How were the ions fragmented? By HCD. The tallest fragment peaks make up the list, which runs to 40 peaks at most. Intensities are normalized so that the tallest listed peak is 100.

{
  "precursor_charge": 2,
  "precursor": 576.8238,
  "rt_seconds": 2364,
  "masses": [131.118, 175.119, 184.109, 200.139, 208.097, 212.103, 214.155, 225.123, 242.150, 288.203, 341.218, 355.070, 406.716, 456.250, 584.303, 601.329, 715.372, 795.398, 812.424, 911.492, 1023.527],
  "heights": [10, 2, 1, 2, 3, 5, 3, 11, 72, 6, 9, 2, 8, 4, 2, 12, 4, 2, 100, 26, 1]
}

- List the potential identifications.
  #1 LQVPNPSELR: 0.99

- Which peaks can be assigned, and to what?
  * 812.424 = y7
* 242.150 = b2
* 911.492 = y8
* 601.329 = y5
* 225.123 = b2-NH3
* 341.218 = b3
* 406.716 = y7++
* 288.203 = y2
* 212.103 = internal-PN
* 456.250 = y8++
* 715.372 = y6
* 214.155 = a2
* 584.303 = y5-NH3
* 175.119 = y1
* 795.398 = y7-NH3
* 184.109 = internal-PN-CO

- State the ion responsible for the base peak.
  m/z 812.424 is due to y7, that is, the last 7 residues (PNPSELR), charge 1+.

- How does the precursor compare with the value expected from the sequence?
  We calculate m/z 576.8222, so the error is +2.8 ppm.